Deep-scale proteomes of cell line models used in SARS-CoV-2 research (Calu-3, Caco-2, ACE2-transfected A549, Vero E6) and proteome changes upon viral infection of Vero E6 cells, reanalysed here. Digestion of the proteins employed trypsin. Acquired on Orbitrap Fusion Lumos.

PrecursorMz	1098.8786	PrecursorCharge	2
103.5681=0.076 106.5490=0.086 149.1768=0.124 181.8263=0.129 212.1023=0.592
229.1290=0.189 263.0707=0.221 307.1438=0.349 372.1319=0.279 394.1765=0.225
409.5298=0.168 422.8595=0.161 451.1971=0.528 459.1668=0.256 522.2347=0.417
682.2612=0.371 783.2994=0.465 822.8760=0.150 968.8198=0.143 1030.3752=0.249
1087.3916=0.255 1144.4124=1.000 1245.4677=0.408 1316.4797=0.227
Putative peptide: M[Oxidation]DPNC[Carbamidomethyl]SC[Carbamidomethyl]ATGGSC[Carbamidomethyl]TC[Carbamidomethyl]AGSC[Carbamidomethyl]K
Estimated probability: 0.99
Close rivals: nothing close
Calculated monoisotopic mass: 2195.7469 Da
Share of listed intensity explained: 83%
Backbone bonds with an ion: 12 of 19
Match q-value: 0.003
Stretches of unproven order: M1-D2, P3-C7, S12-C13, C19-K20
Fragment ions:
103.5681=0.076[unknown] 106.5490=0.086[unknown] 149.1768=0.124[unknown] 181.8263=0.129[unknown] 212.1023=0.592[int(PN)]
229.1290=0.189[unknown] 263.0707=0.221[b2] 307.1438=0.349[y2] 372.1319=0.279[int(PNC[Carbamidomethyl])] 394.1765=0.225[y3]
409.5298=0.168[unknown] 422.8595=0.161[unknown] 451.1971=0.528[y4] 459.1668=0.256[int(PNC[Carbamidomethyl]S)] 522.2347=0.417[y5]
682.2612=0.371[y6] 783.2994=0.465[y7] 822.8760=0.150[unknown] 968.8198=0.143[unknown] 1030.3752=0.249[y9]
1087.3916=0.255[y10] 1144.4124=1.000[y11] 1245.4677=0.408[y12] 1316.4797=0.227[y13]